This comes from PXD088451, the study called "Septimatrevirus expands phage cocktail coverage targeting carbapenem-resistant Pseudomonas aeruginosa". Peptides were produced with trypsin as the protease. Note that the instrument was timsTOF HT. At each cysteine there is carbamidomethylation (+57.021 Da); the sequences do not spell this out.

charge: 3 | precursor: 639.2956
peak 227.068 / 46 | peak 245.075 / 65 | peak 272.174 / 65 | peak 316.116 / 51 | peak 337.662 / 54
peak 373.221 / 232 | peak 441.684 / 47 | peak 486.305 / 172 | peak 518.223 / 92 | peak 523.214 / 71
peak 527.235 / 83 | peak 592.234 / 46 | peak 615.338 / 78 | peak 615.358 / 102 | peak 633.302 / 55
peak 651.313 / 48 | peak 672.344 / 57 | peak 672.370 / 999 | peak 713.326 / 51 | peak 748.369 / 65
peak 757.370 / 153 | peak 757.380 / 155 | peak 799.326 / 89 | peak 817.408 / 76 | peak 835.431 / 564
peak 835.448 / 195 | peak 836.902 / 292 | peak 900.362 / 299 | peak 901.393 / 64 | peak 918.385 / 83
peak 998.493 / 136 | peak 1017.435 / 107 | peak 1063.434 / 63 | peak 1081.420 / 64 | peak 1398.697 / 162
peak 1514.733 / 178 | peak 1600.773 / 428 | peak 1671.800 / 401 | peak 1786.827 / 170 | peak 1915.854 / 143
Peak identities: y2+ +PR = 272.174, y3+ +T = 373.221, y4+ +I = 486.305, y6+ +GE = 672.370, y7+ +Y = 835.431, y8+ +Y = 998.493, y12+ = 1398.697, y13++ +N(+0.98) = 757.370, y14+ +S = 1600.773, y15+ +A = 1671.800, y16+ +D = 1786.827, b2+ +ED = 245.075, b3+ +A = 316.116, b9+ = 918.385, y13-H2O++ = 748.369, b2-H2O+ = 227.068, b8-H2O+ = 799.326, b9-H2O+ = 900.362, b10-H2O+ = 1063.434, precursor-H2O+++ = 633.302
Rank 1: EDASN(+0.98)GKNTYYGEITPR
Probability correct: 0.80
Close rivals: EDASNGKN(+0.98)TYYGEITPR - 0.15
The peaks do not settle the modification site.